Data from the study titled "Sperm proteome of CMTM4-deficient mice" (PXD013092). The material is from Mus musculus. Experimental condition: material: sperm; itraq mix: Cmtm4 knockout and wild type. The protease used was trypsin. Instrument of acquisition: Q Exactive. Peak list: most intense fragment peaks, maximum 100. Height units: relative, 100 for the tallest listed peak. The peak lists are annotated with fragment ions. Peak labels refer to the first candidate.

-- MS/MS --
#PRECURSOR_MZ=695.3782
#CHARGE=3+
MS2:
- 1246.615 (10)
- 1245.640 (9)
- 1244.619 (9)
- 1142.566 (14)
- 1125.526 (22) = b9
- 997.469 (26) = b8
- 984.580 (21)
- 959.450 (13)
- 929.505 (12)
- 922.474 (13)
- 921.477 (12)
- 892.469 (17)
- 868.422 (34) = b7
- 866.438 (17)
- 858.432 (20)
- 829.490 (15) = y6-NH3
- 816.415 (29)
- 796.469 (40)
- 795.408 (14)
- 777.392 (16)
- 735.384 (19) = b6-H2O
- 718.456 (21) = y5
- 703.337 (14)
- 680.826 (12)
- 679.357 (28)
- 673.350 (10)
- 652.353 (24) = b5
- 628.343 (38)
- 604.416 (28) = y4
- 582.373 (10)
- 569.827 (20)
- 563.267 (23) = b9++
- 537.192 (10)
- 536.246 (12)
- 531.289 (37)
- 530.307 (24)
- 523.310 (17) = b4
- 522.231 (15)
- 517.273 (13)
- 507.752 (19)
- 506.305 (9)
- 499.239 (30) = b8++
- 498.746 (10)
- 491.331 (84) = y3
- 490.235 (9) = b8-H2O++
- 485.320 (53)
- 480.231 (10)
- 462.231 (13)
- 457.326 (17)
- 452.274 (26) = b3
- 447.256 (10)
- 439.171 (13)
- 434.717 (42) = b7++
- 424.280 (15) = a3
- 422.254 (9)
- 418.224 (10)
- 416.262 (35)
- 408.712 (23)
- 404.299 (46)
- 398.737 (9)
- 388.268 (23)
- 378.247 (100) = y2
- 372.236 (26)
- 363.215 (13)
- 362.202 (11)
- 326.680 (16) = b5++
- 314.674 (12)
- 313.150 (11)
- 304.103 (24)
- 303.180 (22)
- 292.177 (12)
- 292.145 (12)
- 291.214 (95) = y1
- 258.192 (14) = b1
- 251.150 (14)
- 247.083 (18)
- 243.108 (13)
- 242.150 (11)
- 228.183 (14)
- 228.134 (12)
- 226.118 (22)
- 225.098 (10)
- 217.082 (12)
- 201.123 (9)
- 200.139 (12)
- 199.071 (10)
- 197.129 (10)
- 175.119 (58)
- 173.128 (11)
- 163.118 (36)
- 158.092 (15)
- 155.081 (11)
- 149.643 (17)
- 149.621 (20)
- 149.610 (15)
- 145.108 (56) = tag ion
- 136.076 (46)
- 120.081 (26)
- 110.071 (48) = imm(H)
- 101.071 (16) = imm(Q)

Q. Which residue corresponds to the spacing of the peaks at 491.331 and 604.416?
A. Between the peaks lies a gap of 113.085, matching leucine or isoleucine (L/I), for which the residue mass is 113.084.

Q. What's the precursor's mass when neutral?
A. 2083.113 Da [(m/z − 1.00728) × 3].

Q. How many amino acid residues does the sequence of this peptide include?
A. Length: 16 residues.

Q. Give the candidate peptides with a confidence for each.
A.
  [+144.1021]-LGHAETDEQLQNIISK[+144.1021], probability 99%

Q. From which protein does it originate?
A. Proteasome adapter and scaffold protein ECM29 (Ecpas, Q6PDI5), residues 17 to 32.

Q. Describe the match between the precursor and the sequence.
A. The theoretical m/z is 695.3790, which gives an error of -1.2 ppm.

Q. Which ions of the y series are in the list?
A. y1, y2, y3, y4 and y5.